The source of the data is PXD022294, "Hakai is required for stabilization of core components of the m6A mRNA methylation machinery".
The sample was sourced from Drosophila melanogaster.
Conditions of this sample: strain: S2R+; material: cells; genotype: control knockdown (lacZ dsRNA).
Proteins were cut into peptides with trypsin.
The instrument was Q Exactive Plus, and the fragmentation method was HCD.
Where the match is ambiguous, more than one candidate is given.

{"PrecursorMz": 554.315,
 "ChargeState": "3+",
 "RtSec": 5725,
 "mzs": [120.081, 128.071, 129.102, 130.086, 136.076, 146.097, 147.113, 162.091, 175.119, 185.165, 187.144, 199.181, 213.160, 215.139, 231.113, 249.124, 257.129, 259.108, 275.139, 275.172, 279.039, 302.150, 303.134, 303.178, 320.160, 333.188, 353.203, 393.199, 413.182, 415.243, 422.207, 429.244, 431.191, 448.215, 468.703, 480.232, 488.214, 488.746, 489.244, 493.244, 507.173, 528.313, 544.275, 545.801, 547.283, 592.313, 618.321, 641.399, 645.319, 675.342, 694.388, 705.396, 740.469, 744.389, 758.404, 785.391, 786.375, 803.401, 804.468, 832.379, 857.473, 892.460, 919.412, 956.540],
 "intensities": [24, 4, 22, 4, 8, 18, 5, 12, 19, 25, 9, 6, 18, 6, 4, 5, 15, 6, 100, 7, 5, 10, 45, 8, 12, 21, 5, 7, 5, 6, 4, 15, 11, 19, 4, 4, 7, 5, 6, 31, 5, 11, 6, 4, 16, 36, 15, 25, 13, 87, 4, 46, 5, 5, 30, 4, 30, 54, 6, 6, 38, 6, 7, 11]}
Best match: VITKDSNVVLVAM(ox)AGK (99%)
Mods: oxidation on M13
Chemical formula: C72H129N19O23S
Intensity explained: 34%
Bond coverage: 9 of 15
Residues whose order the peaks leave open: V1-I2, T3-N7, A14-G15
Peak annotations: 147.113 [y_1], 275.172 [y_3], 422.207 [y_4], 493.244 [y_5], 592.313 [y_6], 705.396 [y_7], 353.203 [y_7(2+)], 804.468 [y_8], 213.160 [b_2], 758.404 [b_7], 857.473 [b_8], 429.244 [b_8(2+)], 956.540 [b_9], 129.102 [y_1-H2O], 130.086 [y_1-NH3], 528.313 [y_6-CH4SO], 641.399 [y_7-CH4SO], 740.469 [y_8-CH4SO], 185.165 [a_2]